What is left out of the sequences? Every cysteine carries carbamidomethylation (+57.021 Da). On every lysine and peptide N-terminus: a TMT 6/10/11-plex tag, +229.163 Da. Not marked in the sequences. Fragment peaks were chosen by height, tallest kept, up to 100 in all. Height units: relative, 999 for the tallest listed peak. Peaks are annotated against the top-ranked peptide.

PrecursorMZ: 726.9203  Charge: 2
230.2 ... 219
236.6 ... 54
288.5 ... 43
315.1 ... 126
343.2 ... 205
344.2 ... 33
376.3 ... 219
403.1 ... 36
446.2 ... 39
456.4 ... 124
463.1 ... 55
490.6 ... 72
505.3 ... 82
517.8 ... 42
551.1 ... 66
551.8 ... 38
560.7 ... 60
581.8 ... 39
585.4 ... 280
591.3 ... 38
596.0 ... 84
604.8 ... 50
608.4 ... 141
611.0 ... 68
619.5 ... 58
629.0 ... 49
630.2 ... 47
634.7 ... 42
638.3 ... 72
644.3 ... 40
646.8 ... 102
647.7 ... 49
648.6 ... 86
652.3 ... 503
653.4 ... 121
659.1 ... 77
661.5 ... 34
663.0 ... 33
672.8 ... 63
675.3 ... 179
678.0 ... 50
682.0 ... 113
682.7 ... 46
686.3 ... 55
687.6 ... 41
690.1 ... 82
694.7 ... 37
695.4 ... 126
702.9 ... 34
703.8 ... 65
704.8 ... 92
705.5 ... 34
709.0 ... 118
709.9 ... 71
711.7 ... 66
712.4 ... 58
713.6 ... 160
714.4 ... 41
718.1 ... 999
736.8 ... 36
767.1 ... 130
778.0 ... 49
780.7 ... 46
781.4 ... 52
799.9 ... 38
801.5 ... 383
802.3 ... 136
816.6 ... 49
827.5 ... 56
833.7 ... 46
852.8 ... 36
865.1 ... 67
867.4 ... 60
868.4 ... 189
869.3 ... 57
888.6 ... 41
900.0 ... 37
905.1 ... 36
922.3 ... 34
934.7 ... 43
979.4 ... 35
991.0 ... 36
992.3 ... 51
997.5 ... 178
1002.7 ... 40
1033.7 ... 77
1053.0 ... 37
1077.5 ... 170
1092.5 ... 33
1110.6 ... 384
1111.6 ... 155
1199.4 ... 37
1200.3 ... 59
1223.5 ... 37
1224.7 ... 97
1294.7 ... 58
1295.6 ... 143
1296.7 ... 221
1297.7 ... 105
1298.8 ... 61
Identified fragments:
718.1,precursor-18(2+)
652.3,y3
1110.6,y7
801.5,b5
585.4,b3
376.3,y1
343.2,b1
868.4,y5
997.5,y6
1077.5,b7
1111.6,y7+i
802.3,b5+i
315.1,a1
456.4,b2
653.4,y3+i
505.3,y2
869.3,y5+i
1092.5,y7-18
Rank 1: IIETDFEK
Confidence in the match: firm, 99%
Chemical formula: C61[13C]8H111N11[15N]2O20
Backbone bonds with an ion: 6 of 7
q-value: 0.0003
Taxon: Homo sapiens
Precursor neutral mass: 1451.826 Da

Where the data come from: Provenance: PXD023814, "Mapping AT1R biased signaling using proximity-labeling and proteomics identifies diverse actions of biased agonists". Derived from Homo sapiens. Conditions of this sample: material: cells (streptavidin-enriched proximity-labeled proteins); genotype: doxycycline-inducible AT1R-APEX overexpression; extract: biotin-streptavidin enrichment; method: TMT multiplexed labeling, Orbitrap. Peptides were produced with trypsin as the protease. Precursors were fragmented using CID. Fragment masses are of low resolution, good to about 0.5 m/z.